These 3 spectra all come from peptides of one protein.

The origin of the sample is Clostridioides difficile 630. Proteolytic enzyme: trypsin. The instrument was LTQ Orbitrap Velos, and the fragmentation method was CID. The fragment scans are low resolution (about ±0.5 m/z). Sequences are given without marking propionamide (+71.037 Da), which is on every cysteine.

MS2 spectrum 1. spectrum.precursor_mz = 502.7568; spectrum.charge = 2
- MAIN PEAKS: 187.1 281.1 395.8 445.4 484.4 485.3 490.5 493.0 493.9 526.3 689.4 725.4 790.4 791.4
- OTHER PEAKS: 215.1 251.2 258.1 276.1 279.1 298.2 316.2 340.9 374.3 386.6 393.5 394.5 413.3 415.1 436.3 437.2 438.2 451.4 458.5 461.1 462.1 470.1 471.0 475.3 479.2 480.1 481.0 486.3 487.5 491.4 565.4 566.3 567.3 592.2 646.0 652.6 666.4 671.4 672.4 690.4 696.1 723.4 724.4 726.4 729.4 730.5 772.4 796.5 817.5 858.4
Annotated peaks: y6 790.4 | prec-H2O^2 493.9 | y6^2 395.8 | y5 689.4 | a2 187.1 | y6 iso1 791.4 | y7^2 445.4 | y4 526.3 | b2 215.1 | y3 413.3 | b3 316.2 | b6 729.4 | y2 276.1 | y5 iso1 690.4 | b7 858.4 | y2-H2O 258.1 | b4 479.2 | y6-H2O 772.4 | y5-NH3 672.4 | y5-H2O 671.4 | b3-H2O 298.2 | b6 iso1 730.5
Candidates: {"DVTYLHEK": 0.99}

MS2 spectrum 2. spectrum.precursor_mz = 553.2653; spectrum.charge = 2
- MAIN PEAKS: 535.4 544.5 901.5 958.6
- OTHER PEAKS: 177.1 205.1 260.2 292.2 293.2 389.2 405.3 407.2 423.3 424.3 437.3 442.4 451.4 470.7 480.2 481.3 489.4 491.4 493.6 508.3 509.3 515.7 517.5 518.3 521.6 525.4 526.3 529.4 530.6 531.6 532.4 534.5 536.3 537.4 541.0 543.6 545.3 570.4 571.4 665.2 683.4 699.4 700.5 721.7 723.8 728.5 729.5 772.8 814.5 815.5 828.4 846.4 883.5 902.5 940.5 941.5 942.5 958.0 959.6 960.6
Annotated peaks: prec-H2O^2 544.5 | y7 901.5 | y8 958.6 | y5 699.4 | b8 959.6 | y6 814.5 | y7 iso1 902.5 | y7-H2O^2 442.4 | y4 570.4 | b2 205.1 | y3 423.3 | b4 407.2 | b5 536.3 | y2 260.2 | b7 846.4 | y5 iso1 700.5 | b3 292.2 | b5-H2O 518.3 | y8-H2O 940.5 | y6 iso1 815.5 | b4-H2O 389.2 | b8 iso1 960.6 | y7-H2O 883.5 | b5 iso1 537.4 | y4 iso1 571.4 | y3 iso1 424.3
Candidates: {"FGSDEFYLK": 0.99}

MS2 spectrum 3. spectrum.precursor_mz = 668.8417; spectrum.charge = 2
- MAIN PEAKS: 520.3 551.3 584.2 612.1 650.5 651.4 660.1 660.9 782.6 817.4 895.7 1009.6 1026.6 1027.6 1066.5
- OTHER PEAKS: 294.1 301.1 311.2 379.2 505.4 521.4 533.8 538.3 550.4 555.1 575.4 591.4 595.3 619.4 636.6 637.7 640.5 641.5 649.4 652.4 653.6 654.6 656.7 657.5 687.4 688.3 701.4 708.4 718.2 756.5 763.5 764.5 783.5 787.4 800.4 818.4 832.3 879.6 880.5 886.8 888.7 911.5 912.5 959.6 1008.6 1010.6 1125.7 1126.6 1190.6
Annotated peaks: prec-H2O^2 660.1 | y4 520.3 | y8 1026.6 | y10^2 612.1 | y6 782.6 | b7 817.4 | b9-H2O 1009.6 | y5 619.4 | y7 911.5 | y4 iso1 521.4 | b7-NH3 800.4 | y8-H2O 1008.6 | y6 iso1 783.5 | b6 718.2 | b3 311.2 | b3-NH3 294.1 | b6-NH3 701.4 | y9 1125.7 | b5-NH3 538.3 | b7 iso1 818.4 | y7 iso1 912.5 | y9 iso1 1126.6 | b10 1190.6
Candidates: {"NPVDEYVPLYK": 0.99}

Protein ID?
DNA polymerase III subunit alpha (dnaE, Q180P3).

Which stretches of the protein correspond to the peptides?
FGSDEFYLK (239-247), NPVDEYVPLYK (517-527), DVTYLHEK (654-661).

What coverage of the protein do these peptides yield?
The coverage comes to 28 of 1189 residues, or 2%.